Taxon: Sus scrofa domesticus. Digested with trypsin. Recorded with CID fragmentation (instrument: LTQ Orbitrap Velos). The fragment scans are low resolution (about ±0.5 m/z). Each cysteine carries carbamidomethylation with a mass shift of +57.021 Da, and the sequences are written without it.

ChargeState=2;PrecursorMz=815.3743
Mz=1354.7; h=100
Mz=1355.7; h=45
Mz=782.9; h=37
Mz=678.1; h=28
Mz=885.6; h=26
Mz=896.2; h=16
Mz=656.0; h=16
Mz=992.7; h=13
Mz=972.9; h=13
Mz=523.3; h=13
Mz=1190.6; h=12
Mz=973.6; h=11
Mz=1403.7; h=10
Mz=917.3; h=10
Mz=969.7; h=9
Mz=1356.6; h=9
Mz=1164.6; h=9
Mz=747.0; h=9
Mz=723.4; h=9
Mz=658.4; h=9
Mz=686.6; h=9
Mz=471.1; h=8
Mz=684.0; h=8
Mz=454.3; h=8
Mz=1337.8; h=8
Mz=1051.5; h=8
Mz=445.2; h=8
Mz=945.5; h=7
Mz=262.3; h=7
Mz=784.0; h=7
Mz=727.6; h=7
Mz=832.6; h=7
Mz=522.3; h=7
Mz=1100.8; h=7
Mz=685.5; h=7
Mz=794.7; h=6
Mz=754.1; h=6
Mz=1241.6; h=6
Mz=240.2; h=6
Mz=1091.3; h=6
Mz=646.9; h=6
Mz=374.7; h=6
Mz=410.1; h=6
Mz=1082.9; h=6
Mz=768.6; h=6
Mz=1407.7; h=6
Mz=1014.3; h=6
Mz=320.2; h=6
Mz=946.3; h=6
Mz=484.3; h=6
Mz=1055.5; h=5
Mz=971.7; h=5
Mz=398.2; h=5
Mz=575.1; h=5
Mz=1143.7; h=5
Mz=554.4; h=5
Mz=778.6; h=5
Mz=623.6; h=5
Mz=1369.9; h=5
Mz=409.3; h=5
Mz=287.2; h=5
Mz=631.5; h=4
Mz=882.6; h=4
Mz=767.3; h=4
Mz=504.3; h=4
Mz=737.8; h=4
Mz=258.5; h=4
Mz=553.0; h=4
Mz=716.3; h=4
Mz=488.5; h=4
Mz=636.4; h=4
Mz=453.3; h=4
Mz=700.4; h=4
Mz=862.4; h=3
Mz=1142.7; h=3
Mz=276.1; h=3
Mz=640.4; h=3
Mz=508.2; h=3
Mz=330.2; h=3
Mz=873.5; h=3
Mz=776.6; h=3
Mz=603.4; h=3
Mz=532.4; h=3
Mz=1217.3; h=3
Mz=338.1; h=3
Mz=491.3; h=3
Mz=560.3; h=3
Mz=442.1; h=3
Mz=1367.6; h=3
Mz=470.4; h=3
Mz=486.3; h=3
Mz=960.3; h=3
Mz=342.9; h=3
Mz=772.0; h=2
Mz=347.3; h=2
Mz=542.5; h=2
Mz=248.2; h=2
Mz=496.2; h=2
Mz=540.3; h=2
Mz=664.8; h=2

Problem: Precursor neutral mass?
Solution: With 1.00728 as the proton mass, (m/z − 1.00728) × 2 = 1628.734 Da.

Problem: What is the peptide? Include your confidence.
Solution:
#1 M(ox)GAPDSGLAEYLFDK (98%)

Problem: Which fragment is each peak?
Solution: 262.3 y2; 409.3 y3; 522.3 y4; 685.5 y5; 885.6 y7; 1055.5 y9; 1142.7 y10; 1354.7 y12; 678.1 y12++; 276.1 b3; 575.1 b6; 945.5 b10; 504.3 y4-H2O; 1407.7 y13-H2O; 471.1 b5-NH3; 248.2 a3; 946.3 b10 isotope; 1355.7 y12 isotope

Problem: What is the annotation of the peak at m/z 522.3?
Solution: Ion: y4. m/z: 522.3. Corresponds to the last 4 residues (LFDK), charge 1+.

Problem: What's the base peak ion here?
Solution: m/z 1354.7, ion y12, the last 12 residues (PDSGLAEYLFDK), charge 1+.